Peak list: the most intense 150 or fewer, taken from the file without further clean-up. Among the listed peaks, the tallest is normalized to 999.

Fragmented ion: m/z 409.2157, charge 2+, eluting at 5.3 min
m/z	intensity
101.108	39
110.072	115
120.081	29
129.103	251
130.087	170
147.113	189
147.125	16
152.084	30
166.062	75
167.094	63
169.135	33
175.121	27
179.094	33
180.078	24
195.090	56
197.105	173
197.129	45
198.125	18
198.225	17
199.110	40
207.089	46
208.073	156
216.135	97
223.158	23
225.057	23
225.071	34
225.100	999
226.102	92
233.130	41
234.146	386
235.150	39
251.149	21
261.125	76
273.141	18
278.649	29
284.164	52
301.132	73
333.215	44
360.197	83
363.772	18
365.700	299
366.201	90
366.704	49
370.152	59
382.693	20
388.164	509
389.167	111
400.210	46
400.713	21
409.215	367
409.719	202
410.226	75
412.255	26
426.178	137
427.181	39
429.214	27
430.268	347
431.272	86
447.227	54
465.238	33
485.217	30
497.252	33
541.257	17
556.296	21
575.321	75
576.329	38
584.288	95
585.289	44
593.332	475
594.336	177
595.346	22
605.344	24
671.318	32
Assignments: 225.10 b(2); 388.16 b(3); 593.33 y(5); 234.15 y(2); 409.22 precursor^2+; 430.27 y(4); 365.70 y(6)^2+; 129.10 y(1)-18; 409.72 precursor^2+ isotope; 147.11 y(1); 594.34 y(5) isotope; 197.11 a(2); 130.09 y(1)-17; 110.07 H immonium; 389.17 b(3) isotope; 216.14 y(2)-18; 584.29 b(5); 226.10 b(2) isotope; 366.20 y(6)^2+ isotope; 431.27 y(4) isotope; 360.20 internal-YPV; 261.13 internal-YP; 575.32 y(5)-18; 301.13 internal-HY; 370.15 b(3)-18; 447.23 internal-YPVS; 284.16 internal-PVS; 366.70 y(6)^2+ 2nd isotope; 400.21 precursor-18^2+; 207.09 b(2)-18; 197.13 internal-PV; 333.22 y(3); 585.29 b(5) isotope; 233.13 internal-YP-28; 101.11 K immonium; 235.15 y(2) isotope; 576.33 y(5)-18 isotope; 169.14 internal-PV-28; 497.25 internal-HYPV; 671.32 b(6); 485.22 b(4); 412.26 y(4)-18; 400.71 precursor-18^2+ isotope
Sequence: SHYPVSK
Certainty: 99%
Precursor mass error: +4.7 ppm | Matched intensity: 84% | Cleavages seen: 6 of 6 | From protein: Aminomethyltransferase (gcvT, A0A8S0WQU4) | Protein positions: 305-311 | Organism: Acididesulfobacillus acetoxydans | Measured neutral mass: 816.417 Da | Residues whose order the peaks leave open: none

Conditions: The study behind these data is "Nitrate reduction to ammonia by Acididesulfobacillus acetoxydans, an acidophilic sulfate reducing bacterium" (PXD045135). Organism: Acididesulfobacillus acetoxydans. The sample: strain: DSM 29876; material: cells; medium: anoxic basal medium with glycerol and yeast extract; time: mid-exponential phase; treatment: nitrate as electron acceptor (20 mM nitrate). Digestion was done with trypsin. Instrument and fragmentation method: Orbitrap Exploris 480, HCD.